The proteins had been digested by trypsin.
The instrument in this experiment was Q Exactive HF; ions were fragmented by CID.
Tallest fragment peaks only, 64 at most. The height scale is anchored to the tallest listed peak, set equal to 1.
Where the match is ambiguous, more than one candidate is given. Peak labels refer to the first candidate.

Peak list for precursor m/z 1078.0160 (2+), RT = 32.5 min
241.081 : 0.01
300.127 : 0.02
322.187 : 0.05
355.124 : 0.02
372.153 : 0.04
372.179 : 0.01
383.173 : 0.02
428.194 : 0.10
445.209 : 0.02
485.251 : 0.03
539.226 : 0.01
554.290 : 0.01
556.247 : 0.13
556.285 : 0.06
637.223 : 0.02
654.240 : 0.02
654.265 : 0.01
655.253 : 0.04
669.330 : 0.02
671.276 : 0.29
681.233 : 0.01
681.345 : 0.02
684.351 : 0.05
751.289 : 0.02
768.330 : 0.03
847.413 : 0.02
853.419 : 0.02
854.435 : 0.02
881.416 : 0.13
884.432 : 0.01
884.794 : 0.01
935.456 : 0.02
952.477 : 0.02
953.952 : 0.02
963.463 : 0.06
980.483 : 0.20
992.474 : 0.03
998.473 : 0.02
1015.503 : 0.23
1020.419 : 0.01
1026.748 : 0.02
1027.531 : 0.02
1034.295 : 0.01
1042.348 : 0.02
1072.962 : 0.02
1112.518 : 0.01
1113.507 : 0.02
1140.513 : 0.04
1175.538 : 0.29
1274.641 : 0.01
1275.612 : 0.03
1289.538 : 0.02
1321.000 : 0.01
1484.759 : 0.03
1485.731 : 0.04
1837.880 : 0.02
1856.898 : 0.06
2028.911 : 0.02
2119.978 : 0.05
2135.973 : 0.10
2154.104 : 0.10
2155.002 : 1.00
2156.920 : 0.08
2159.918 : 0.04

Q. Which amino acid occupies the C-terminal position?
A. Residue: arginine (R).

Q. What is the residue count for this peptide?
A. 17 residues.

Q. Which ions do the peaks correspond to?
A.
2155.002  precursor
1175.538  y9
671.276  b5
1015.503  y8
980.483  b8
881.416  b7
556.247  b4
428.194  b3
556.285  y4
963.463  b8-17
684.351  y5
322.187  y2
1140.513  b9
372.153  QQD internal
992.474  y16^2+
768.330  b6
485.251  y3
1484.759  y12
853.419  a7
1837.880  y15-18
998.473  y8-17
847.413  y6
300.127  b2
654.240  b5-17
539.226  b4-17
1112.518  a9

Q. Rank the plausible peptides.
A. [Carbamidomethyl]-NQQQDPLVC[Carbamidomethyl]PAYQAYFR
ID confidence: 90%

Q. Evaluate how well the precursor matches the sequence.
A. The theoretical m/z is 1078.0049, which gives an error of +10.3 ppm.

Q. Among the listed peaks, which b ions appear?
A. b2, b3, b4, b5, b6, b7, b8 and b9.

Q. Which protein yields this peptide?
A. Keratin, type I cuticular Ha1 (Krt31, Q61765), residues 92 to 108; number of other genes with the same peptide: 3.